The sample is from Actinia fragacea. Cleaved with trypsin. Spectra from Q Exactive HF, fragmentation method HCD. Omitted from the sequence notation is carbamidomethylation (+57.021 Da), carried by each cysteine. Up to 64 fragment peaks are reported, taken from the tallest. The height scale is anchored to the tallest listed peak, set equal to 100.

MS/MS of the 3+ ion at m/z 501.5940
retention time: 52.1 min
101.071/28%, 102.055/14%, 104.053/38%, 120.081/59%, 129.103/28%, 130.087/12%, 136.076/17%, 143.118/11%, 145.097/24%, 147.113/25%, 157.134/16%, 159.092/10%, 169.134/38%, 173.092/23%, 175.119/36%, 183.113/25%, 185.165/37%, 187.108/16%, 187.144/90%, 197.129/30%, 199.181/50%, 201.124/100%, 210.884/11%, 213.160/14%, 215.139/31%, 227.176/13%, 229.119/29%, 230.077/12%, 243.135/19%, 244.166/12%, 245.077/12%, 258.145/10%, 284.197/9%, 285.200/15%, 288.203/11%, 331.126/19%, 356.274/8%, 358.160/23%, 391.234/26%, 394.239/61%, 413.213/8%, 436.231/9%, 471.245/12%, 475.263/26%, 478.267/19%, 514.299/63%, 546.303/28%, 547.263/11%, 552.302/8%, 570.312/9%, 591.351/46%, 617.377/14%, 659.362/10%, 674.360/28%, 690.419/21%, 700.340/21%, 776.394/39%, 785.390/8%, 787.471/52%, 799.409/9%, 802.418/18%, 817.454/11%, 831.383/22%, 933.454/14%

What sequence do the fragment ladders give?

The precursor ion at m/z 501.5940 carries charge 3+, so its neutral mass is 1501.760 Da.

Take water plus a proton (19.018) as the start and read the y series from the C-terminus:
y1 175.119: +156.101 = R
y? 475.263: +300.144 = unidentified residues
y? 546.303: +71.040 = A
y? 674.360: +128.057 = Q
y? 802.418: +128.058 = Q
y? 933.454: +131.036 = M
The gap from the last y ion to the whole peptide (MH+) is 569.31, which corresponds to unidentified residues

We read the b series from the N-terminus, starting from a proton (1.007):
b2 229.119: +228.112 = a gap consistent with D + L/I, or E + V, or M + P
b3 358.160: +129.041 = E
b4 471.245: +113.085 = L/I
b5 570.312: +99.067 = V

That gives <228.112>ELVMQQA<300.144>R; these steps do not settle the rest. L stands for leucine or isoleucine, which have the same mass.

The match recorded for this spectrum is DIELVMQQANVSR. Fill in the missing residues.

228.112: DI, 228.111 by calculation
300.144: NVS, 300.143 by calculation
The whole peptide comes to 1501.756 Da, against 1501.760 measured.

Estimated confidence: firm, 99%
Marked peaks:
* 101.071 = imm. Q
* 102.055 = imm. E
* 104.053 = imm. M
* 175.119 = y1
* 201.124 = a2
* 229.119 = b2
* 358.160 = b3
* 413.213 = int QANV
* 471.245 = b4
* 475.263 = y4
* 546.303 = y5
* 552.302 = b5-H2O
* 570.312 = b5
* 674.360 = y6
* 785.390 = y7-NH3
* 802.418 = y7
* 933.454 = y8